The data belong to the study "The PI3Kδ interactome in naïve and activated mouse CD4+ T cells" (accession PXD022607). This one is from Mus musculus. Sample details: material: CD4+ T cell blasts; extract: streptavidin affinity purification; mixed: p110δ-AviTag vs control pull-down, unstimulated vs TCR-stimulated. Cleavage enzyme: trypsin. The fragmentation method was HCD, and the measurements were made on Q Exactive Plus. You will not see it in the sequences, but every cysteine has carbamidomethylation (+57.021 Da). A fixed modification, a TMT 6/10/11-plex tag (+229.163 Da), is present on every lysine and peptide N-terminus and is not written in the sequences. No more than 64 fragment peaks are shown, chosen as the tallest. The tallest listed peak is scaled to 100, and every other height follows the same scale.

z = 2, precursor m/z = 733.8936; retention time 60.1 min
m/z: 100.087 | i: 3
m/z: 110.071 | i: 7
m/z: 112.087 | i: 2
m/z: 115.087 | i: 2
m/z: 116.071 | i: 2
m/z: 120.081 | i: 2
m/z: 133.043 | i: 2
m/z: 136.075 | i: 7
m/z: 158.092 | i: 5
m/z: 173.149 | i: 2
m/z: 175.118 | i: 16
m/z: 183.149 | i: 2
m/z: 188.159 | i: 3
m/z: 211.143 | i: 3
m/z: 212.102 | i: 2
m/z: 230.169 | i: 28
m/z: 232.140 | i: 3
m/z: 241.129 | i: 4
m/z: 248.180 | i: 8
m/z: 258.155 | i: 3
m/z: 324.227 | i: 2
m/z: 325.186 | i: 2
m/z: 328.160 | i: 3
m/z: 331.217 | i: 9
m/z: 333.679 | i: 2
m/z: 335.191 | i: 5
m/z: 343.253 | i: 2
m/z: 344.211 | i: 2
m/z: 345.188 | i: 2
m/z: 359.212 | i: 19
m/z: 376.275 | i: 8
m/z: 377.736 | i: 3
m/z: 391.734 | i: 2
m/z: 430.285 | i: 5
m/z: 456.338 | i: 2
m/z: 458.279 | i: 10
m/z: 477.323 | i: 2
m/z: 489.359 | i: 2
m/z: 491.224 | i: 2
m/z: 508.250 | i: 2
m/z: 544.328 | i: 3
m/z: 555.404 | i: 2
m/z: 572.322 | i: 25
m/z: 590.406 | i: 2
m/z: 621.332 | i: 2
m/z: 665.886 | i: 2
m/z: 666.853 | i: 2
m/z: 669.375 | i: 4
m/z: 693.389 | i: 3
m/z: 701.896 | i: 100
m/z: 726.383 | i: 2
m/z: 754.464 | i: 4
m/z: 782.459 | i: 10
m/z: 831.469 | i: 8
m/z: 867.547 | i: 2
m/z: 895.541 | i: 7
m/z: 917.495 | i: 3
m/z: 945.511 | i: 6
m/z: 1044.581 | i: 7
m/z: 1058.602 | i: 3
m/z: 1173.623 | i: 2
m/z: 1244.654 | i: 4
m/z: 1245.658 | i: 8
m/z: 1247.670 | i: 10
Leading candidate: EVNPLLYSM(+15.99)R (confident)
Mods: oxidation on M9; Formula: C62[13C]4H108N15[15N]O19S; Intensity explained: 71%; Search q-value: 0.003; From protein: Z-DNA-binding protein 1 (Zbp1, Q9QY24); Protein positions: 120-129; Organism: Mus musculus; Observed mass: 1465.773 Da; Order not fixed by the main ion series: S8-M9
Fragment annotation: 112.09 = imm(R-17); 136.08 = imm(Y); 158.09 = y1-17; 175.12 = y1; 230.17 = cleaved tag; 258.16 = y2-64; 324.23 = internal-PLL; 325.19 = internal-NPL; 331.22 = a1; 345.19 = y3-64; 359.21 = b1; 430.29 = a2; 458.28 = b2; 508.25 = y4-64; 544.33 = a3; 572.32 = b3; 621.33 = y5-64; 669.38 = b4; 701.90 = precursor-64^2; 754.46 = a5; 782.46 = b5; 831.47 = y7-64; 867.55 = a6; 895.54 = b6; 945.51 = y8-64; 1044.58 = y9-64; 1058.60 = b7